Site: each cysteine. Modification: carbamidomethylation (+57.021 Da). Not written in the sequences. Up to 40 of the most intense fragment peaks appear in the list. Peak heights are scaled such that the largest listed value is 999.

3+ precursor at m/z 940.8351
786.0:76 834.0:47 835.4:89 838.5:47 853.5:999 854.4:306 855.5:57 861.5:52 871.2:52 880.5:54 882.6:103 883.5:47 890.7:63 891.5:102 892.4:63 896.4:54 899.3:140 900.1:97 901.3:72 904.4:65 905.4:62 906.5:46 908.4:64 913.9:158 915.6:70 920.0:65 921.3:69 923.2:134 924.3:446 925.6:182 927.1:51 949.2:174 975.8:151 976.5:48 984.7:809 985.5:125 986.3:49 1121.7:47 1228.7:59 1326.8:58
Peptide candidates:
  AAVAYEANKPLVVEDVQVAPPQAGEVR (60%)
Measured neutral mass: 2819.483 Da
Identified fragments:
786.0 76 b15^2
834.0 47 ?
835.4 89 b16^2 or y8-H2O
838.5 47 ?
853.5 999 y8
854.4 306 y8 13C
855.5 57 ?
861.5 52 ?
871.2 52 ?
880.5 54 ?
882.6 103 ?
883.5 47 ?
890.7 63 ?
891.5 102 ?
892.4 63 ?
896.4 54 ?
899.3 140 b17^2
900.1 97 ?
901.3 72 ?
904.4 65 ?
905.4 62 ?
906.5 46 ?
908.4 64 ?
913.9 158 ?
915.6 70 ?
920.0 65 ?
921.3 69 ?
923.2 134 ?
924.3 446 y9
925.6 182 ?
927.1 51 ?
949.2 174 b18^2
975.8 151 ?
976.5 48 ?
984.7 809 b19^2
985.5 125 ?
986.3 49 ?
1121.7 47 ?
1228.7 59 ?
1326.8 58 b13

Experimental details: The digestion used trypsin. Fragmentation mode: CID. Fragment tolerance: 0.5 m/z.